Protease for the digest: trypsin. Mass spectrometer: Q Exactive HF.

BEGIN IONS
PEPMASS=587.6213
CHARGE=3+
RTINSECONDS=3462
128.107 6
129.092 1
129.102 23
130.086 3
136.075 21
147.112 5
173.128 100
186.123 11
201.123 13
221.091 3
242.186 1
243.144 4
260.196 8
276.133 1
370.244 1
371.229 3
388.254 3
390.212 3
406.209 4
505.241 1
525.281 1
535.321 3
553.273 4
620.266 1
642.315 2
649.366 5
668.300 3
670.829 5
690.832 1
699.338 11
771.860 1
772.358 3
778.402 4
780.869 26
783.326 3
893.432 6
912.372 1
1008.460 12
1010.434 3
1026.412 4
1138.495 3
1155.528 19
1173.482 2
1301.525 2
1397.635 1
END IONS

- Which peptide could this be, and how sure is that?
  1. SIYGGKFDDENFQLK: 99%

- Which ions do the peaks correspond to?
  129.102,y1-H2O
130.086,y1-NH3
136.075,imm Y
147.112,y1
173.128,a2
186.123,int(GK)
201.123,b2
221.091,int(YG)
242.186,y2-H2O
243.144,int(GGK)
260.196,y2
276.133,int(FQ)
370.244,y3-H2O
371.229,y3-NH3
388.254,y3
390.212,int(GGKF)
406.209,int(YGGK)
535.321,y4
642.315,y10^2+
649.366,y5
670.829,y11^2+
699.338,y12^2+
771.860,y13-H2O^2+
772.358,y13-NH3^2+
778.402,y6
780.869,y13^2+
893.432,y7
1008.460,y8
1138.495,y9-NH3
1155.528,y9

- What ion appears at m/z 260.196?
  For m/z 260.196, the assignment is y2: the last 2 residues (LK), charge 1+.